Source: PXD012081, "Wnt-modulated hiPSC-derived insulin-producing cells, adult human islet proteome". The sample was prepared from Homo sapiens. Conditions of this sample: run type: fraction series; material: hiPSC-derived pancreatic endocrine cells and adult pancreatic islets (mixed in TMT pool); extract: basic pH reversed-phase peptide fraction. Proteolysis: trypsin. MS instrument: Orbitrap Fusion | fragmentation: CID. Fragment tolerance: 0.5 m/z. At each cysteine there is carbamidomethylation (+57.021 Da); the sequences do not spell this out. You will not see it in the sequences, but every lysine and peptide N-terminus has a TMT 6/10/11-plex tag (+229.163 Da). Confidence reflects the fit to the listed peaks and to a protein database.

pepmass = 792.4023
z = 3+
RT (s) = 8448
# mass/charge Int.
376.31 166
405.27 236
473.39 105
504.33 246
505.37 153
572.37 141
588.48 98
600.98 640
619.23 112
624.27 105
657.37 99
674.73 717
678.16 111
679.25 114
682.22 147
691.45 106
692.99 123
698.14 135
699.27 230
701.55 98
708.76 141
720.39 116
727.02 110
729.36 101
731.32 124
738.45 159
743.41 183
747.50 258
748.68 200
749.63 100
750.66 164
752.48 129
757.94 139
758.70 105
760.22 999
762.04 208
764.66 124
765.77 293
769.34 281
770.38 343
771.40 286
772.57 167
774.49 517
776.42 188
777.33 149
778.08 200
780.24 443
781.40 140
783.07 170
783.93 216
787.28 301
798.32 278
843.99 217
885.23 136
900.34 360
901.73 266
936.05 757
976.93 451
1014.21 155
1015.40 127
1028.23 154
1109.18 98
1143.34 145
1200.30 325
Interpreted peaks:
* 405.27 = y3
* 588.48 = y10 2+
* 600.98 = b10 2+
* 619.23 = y5
* 674.73 = b11 2+
* 699.27 = b5
* 738.45 = b12 2+
* 769.34 = y7-H2O
* 780.24 = b6-H2O or y14-H2O 2+
* 787.28 = y7
* 798.32 = b6
* 885.23 = b7
* 900.34 = y8
* 976.93 = b17-H2O 2+
* 1014.21 = b8
* 1015.40 = b8 iso1
* 1143.34 = b9
* 1200.30 = b10
Likeliest peptide: GPGEEVSEEGFQIPATITER
Posterior probability: 0.99
Calculated monoisotopic mass: 2374.1855 Da | Mass error: -0.2 ppm | Intensity explained: 36% | Backbone bonds with an ion: 11 of 19 | Protein match: Serine/threonine-protein kinase DCLK1 (DCLK1, O15075) | Position in protein: 370-389 | Observed mass: 2374.185 Da | Cleavage: one end was not made by the enzyme | Order not shown by the fragments: G1-E5, P14-A15, T16-I17, T18-R20